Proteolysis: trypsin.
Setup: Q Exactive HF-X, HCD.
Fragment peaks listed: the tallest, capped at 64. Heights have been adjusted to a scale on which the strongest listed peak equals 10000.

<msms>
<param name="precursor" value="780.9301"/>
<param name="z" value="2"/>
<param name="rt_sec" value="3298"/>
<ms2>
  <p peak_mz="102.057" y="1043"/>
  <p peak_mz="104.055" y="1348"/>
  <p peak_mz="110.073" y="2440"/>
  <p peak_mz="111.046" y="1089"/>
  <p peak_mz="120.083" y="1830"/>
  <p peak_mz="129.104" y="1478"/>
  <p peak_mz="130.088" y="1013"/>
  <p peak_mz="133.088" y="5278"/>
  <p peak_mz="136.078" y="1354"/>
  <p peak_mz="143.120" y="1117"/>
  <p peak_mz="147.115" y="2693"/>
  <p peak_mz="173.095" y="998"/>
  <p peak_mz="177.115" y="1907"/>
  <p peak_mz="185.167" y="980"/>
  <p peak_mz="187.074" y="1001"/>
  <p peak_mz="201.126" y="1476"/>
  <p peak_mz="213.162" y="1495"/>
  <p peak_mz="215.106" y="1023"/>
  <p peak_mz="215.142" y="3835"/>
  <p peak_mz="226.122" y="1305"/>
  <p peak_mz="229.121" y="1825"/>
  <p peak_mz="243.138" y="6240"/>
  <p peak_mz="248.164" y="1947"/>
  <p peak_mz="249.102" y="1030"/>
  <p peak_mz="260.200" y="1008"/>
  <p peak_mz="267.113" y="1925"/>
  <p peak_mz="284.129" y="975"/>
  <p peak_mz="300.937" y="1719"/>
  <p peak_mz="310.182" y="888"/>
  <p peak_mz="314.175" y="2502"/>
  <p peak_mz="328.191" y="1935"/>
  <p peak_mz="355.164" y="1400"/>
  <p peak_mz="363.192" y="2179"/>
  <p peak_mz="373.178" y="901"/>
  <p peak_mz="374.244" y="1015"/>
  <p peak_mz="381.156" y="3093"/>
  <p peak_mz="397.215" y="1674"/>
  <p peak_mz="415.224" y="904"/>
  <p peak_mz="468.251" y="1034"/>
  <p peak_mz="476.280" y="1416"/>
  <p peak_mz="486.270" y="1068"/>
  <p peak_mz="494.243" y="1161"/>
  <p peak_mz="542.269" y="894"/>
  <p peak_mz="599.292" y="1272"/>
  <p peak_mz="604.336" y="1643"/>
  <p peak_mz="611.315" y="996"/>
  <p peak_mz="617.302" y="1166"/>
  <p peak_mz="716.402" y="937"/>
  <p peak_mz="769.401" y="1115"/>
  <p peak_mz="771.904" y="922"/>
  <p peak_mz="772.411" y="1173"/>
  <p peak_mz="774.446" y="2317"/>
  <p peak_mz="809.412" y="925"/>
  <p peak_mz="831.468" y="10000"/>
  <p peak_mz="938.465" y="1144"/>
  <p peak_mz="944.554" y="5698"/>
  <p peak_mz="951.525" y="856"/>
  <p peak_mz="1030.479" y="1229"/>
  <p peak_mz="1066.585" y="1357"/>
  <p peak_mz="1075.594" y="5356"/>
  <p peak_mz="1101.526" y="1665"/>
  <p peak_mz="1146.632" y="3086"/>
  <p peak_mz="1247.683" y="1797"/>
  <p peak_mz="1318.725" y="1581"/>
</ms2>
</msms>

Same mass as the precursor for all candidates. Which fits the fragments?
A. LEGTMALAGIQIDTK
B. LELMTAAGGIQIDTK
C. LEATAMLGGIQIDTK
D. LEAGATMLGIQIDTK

C (LEATAMLGGIQIDTK).

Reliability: very high
Fragment assignments: 102.057 (imm. E), 104.055 (imm. M), 129.104 (y_1-H2O), 130.088 (y_1-NH3), 147.115 (y_1), 173.095 (int. AT), 201.126 (int. ID-CO), 215.142 (a_2), 229.121 (int. ID), 243.138 (b_2), 248.164 (y_2), 314.175 (b_3), 363.192 (y_3), 373.178 (int. EATA), 397.215 (b_4-H2O), 415.224 (b_4), 468.251 (b_5-H2O), 476.280 (y_4), 599.292 (b_6-H2O), 604.336 (y_5), 617.302 (b_6), 769.401 (b_8-H2O), 772.411 (p-NH3^2), 774.446 (y_7), 831.468 (y_8), 944.554 (y_9), 1075.594 (y_10), 1146.632 (y_11), 1247.683 (y_12), 1318.725 (y_13)